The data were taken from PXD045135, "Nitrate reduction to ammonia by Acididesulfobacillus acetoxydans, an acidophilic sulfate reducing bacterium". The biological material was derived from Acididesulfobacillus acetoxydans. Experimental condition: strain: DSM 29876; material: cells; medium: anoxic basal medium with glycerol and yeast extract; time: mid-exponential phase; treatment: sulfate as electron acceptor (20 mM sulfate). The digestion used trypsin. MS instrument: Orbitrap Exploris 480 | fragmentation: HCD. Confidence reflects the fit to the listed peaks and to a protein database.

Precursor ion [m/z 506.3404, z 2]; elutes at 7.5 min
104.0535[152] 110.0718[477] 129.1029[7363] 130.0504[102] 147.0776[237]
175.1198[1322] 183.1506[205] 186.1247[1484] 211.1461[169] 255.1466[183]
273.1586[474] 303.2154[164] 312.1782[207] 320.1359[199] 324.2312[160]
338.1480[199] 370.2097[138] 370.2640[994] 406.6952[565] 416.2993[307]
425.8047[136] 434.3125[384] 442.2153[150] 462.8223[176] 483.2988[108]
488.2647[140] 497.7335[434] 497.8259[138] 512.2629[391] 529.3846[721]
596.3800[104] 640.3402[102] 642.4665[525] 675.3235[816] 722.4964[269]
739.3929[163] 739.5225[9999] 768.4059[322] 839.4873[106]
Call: SGKPILLKR
Match confidence: 99%
Modifications: none | Elemental formula: C46H86N14O11 | Precursor mass error: +6.1 ppm | Cleavages seen: 8 of 8 | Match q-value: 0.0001
Fragment ions: y1 (175.1198), internal-PI-CO (183.1506), internal-GK (186.1247), internal-PI (211.1461), b3-H2O (255.1466), b3 (273.1586), y2 (303.2154), internal-PIL (324.2312), b4 (370.2097), y6++ (370.2640), y3 (416.2993), y7-NH3++ (425.8047), y7++ (434.3125), y8++ (462.8223), b5 (483.2988), precursor-NH3++ (497.8259), y4 (529.3846), b6 (596.3800), y5 (642.4665), y6-NH3 (722.4964), y6 (739.5225)